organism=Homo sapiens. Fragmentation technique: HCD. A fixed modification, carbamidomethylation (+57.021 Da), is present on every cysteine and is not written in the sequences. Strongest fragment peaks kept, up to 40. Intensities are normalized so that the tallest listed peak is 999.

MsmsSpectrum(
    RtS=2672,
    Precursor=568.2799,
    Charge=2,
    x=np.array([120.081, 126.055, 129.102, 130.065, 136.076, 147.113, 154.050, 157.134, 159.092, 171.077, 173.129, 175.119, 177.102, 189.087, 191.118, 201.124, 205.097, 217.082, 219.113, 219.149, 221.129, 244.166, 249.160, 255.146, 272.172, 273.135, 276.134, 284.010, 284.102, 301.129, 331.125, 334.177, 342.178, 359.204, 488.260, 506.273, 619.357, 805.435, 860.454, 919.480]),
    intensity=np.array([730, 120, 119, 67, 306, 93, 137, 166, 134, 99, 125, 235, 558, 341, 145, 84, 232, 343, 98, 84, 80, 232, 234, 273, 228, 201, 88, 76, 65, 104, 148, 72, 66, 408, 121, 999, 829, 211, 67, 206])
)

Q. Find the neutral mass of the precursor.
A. Multiplying (m/z − 1.00728) by 2 gives a neutral mass of 1134.545 Da.

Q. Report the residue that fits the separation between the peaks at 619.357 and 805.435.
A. The residue mass of tryptophan (W) is 186.079, which matches the gap of 186.078.

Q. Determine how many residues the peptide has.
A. Number of residues: 9.

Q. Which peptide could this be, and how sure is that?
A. SENWLFSPR, 99%

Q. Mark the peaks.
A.
y1 175.12
y2 272.17
y3 359.20
y4 506.27
y5 619.36
y6 805.44
y7 919.48
b2 217.08
b3 331.13
y2-NH3 255.15
y3-NH3 342.18
y4-H2O 488.26
a2 189.09
internal-NW-CO 273.14
internal-NW 301.13
imm(F) 120.08
imm(W) 159.09

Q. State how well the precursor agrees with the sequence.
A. The m/z should be 568.2802 in theory, so the error is -0.5 ppm.